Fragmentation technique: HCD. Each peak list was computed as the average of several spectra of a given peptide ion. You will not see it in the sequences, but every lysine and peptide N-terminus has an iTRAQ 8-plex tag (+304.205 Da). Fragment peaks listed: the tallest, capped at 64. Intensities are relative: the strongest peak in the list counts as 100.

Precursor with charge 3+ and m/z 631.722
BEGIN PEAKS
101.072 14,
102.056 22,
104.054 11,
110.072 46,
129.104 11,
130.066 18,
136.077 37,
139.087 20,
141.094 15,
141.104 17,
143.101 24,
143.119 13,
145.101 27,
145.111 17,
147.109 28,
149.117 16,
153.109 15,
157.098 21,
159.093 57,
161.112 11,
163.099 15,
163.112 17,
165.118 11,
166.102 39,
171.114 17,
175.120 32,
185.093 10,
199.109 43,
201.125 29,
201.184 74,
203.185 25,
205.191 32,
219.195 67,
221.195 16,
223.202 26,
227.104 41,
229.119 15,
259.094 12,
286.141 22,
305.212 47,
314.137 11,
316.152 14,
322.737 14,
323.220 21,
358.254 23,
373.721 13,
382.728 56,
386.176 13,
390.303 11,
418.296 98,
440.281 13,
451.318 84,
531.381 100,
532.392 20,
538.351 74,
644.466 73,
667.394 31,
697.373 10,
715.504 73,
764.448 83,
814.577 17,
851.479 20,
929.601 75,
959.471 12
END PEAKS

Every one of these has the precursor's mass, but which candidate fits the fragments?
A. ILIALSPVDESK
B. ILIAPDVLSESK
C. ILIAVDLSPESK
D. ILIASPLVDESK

C fits best.

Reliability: 99%
Annotated peaks: 451.318 is y1; 538.351 is y2; 667.394 is y3; 764.448 is y4; 382.728 is y4^2; 851.479 is y5; 418.296 is b1; 531.381 is b2; 644.466 is b3; 715.504 is b4; 814.577 is b5; 929.601 is b6; 373.721 is y4-18^2; 390.303 is a1; 143.119 is int(AV-28); 157.098 is int(SP-28); 171.114 is int(AV); 185.093 is int(SP); 199.109 is int(PE-28); 201.125 is int(LS); 227.104 is int(PE); 229.119 is int(DL); 286.141 is int(AVD); 314.137 is int(SPE); 316.152 is int(DLS); 102.056 is imm(E); 305.212 is tag ion; 532.392 is b2 13C